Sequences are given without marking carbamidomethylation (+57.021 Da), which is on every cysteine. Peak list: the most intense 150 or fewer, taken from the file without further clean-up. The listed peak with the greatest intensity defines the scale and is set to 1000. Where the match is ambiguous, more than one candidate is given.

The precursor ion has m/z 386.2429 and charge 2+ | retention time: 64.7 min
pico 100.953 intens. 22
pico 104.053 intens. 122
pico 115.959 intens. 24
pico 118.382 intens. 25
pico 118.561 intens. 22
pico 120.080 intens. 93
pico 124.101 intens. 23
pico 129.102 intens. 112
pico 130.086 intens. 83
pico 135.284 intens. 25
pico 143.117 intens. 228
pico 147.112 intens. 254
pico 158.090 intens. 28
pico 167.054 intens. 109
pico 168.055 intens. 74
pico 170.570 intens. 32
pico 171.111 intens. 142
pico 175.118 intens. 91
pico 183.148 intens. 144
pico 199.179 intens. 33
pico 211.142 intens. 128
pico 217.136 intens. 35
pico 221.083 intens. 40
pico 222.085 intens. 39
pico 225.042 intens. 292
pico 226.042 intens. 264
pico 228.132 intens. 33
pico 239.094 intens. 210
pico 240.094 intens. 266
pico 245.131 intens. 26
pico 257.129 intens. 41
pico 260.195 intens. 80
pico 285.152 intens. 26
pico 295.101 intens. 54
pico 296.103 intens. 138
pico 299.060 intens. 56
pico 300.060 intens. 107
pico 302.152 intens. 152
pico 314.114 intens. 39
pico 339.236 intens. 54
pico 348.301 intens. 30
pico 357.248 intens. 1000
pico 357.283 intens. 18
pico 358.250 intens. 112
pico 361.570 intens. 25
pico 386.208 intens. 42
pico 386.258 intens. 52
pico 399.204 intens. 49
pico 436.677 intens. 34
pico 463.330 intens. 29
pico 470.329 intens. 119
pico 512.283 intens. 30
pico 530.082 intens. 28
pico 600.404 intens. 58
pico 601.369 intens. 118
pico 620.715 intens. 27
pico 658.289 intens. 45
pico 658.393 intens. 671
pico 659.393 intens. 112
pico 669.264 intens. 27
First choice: LGMIPIK
Match confidence: 0.99
Modifications: none | Error: -1.5 ppm | Intensity explained: 59% | Backbone bonds with an ion: 6 of 6 | Order taken from the database: none
Peak assignments: 104.053 = Imm-M, 129.102 = y1-H2O, 130.086 = y1-NH3, 143.117 = a2, 147.112 = y1, 171.111 = b2, 183.148 = int. IP-CO, 211.142 = int. IP, 217.136 = int. MI-CO, 245.131 = int. MI, 260.195 = y2, 302.152 = b3, 339.236 = y3-H2O, 357.248 = y3, 358.250 = y3 M+1, 399.204 = int. GMIP, 470.329 = y4, 512.283 = b5, 601.369 = y5, 658.393 = y6, 659.393 = y6 M+1

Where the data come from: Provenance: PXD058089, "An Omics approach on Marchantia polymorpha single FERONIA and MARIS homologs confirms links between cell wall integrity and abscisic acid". Sample from Marchantia polymorpha. Experimental condition: run type: fraction series; material: thallus with rhizoids; pooled conditions: Tak-1, Tak-2, Mpfer-1, Mpmri-1; extract: strong cation exchange fractionation; fraction: SCX fraction 7. The protein sample was treated with trypsin for digestion. Instrument used: Q Exactive Plus. Fragmentation used: HCD.